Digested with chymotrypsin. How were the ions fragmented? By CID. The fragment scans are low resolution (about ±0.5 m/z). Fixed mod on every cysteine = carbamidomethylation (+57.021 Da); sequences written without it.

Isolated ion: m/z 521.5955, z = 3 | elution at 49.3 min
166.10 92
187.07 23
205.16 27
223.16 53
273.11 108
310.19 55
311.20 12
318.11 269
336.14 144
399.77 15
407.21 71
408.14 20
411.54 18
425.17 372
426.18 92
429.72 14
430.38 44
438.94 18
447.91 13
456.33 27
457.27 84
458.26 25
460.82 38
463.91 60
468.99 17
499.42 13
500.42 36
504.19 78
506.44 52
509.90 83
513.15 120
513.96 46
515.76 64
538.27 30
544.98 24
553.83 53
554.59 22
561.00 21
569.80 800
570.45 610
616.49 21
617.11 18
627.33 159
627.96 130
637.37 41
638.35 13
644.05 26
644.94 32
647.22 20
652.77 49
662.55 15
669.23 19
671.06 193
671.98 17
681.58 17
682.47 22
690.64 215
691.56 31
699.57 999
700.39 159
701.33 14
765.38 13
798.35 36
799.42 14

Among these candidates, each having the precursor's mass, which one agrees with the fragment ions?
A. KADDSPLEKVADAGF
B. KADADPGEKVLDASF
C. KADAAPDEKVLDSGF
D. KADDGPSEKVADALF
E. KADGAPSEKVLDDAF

Option C: KADAAPDEKVLDSGF.

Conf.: secure
Assignments: [(166.10, "y1"), (223.16, "y2"), (310.19, "y3"), (425.17, "y4"), (538.27, "y5"), (637.37, "y6"), (553.83, "y10++"), (682.47, "y13++"), (457.27, "b5"), (798.35, "b8"), (463.91, "b9++"), (513.15, "b10++"), (569.80, "b11++"), (627.33, "b12++"), (671.06, "b13++"), (699.57, "b14++"), (205.16, "y2-H2O"), (407.21, "y4-H2O"), (690.64, "b14-H2O++"), (408.14, "y4-H2O isotope"), (426.18, "y4 isotope"), (458.26, "b5 isotope"), (638.35, "y6 isotope"), (799.42, "b8 isotope")]